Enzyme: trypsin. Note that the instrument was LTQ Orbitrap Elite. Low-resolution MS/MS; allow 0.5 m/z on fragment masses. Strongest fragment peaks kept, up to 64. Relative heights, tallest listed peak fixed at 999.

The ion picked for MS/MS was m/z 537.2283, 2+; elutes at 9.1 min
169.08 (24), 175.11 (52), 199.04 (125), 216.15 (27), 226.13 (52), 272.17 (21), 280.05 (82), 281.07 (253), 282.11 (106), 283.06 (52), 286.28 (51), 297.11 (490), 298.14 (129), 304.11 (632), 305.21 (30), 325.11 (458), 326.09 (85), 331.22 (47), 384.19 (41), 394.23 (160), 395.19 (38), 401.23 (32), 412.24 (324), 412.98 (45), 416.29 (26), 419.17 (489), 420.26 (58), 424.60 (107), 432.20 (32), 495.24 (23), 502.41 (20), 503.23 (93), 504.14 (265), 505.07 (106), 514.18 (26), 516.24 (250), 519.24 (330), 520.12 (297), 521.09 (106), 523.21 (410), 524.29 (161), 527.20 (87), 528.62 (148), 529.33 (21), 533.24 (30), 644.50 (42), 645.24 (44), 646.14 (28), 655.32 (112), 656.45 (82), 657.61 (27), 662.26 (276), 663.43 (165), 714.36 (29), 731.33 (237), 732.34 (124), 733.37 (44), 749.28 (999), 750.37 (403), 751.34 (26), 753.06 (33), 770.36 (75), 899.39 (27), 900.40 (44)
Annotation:
175.11  y1 +R
304.11  y2 +E
419.17  y3 +D
533.24  y4 +N
662.26  y5 +E
749.28  y6 +S
424.60  y7(2+) +V
226.13  b2 +(pyro)-QN
325.11  b3 +V
412.24  b4 +S
655.32  b6 +EN
770.36  b7 +D
899.39  b8 +E
401.23  y3-H2O
516.24  y4-NH3
645.24  y5-NH3
731.33  y6-H2O
394.23  b4-H2O
523.21  b5-H2O
297.11  a3
384.19  a4
420.26  y3 isotope
524.29  b5-H2O isotope
732.34  y6-H2O isotope
750.37  y6 isotope
Rank 1: (pyro)-QNVSENDER [99%]
Monoisotopic mass: 1072.4421 Da
Explained intensity: 65%
Cleavages seen: 7 of 8
Precursor neutral mass: 1072.442 Da
Stretches of unproven order: Q1-N2